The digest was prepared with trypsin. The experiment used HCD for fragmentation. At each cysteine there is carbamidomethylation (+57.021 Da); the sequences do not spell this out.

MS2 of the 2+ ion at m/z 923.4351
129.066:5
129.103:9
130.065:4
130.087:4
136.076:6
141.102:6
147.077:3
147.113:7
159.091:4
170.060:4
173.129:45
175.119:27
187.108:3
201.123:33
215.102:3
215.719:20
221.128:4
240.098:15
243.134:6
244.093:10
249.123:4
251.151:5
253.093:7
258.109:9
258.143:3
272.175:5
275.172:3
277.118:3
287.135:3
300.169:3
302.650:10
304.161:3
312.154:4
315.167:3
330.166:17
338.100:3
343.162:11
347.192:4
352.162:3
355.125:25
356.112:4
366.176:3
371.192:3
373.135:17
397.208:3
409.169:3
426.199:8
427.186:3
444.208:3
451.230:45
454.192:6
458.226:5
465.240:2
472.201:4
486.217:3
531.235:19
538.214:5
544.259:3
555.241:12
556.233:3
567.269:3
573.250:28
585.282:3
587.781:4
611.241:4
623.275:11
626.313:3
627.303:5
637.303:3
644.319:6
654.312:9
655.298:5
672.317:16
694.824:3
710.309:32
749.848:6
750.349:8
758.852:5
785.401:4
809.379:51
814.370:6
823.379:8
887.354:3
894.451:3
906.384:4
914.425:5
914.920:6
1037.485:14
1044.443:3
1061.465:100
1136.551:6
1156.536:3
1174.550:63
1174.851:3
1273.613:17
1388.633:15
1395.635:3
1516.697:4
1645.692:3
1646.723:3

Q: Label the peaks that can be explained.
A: y(1) +R (175.119), y(2) +E (304.161), y(3) +F (451.230), y(5) +GD (623.275), y(6) +S (710.309), y(7) +V (809.379), y(9) +HD (1061.465), y(9)++ (531.235), y(10) +I (1174.550), y(10)++ (587.781), y(11) +V (1273.613), y(11)++ (637.303), y(12) +D (1388.633), y(12)++ (694.824), y(13) +Q (1516.697), y(13)++ (758.852), y(14)++ +E (823.379), b(2) +SL (201.123), b(3) +E (330.166), b(4) +Q (458.226), b(5) +D (573.250), b(6) +V (672.317), b(7) +I (785.401), b(9) +HD (1037.485), b(10) +V (1136.551), b(13) +SGD (1395.635), y(2)-NH3 (287.135), y(8)-H2O (906.384), y(8)-NH3++ (454.192), y(9)-NH3 (1044.443), y(10)-H2O (1156.536), y(13)-H2O++ (749.848), y(13)-NH3++ (750.349), y(14)-H2O++ (814.370), b(3)-H2O (312.154), b(5)-H2O (555.241), b(5)-NH3 (556.233), b(6)-H2O (654.312), b(6)-NH3 (655.298), a(2) (173.129), a(6) (644.319), precursor-H2O++ (914.425), precursor-NH3++ (914.920), int(VS) (187.108), int(DV) (215.102), int(EQ-H2O) (240.098), int(LE) (243.134), int(QD) (244.093), int(FE-CO) (249.123), int(IH) (251.151), int(HD) (253.093), int(EQ) (258.109), int(FE) (277.118), int(QDV) (343.162), int(HDV) (352.162), int(EQD-H2O) (355.125), int(IHD) (366.176), int(LEQ) (371.192), int(EQD) (373.135), int(EQDV) (472.201), int(LEQD) (486.217)

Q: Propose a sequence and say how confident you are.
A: SLEQDVIHDVSGDFER (confidence 99%)

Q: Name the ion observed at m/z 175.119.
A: m/z 175.119 corresponds to y(1), i.e. the last residue (R), charge 1+.

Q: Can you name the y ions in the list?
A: y1, y2, y3, y5, y6, y7, y9, y10, y11, y12, y13 and y14.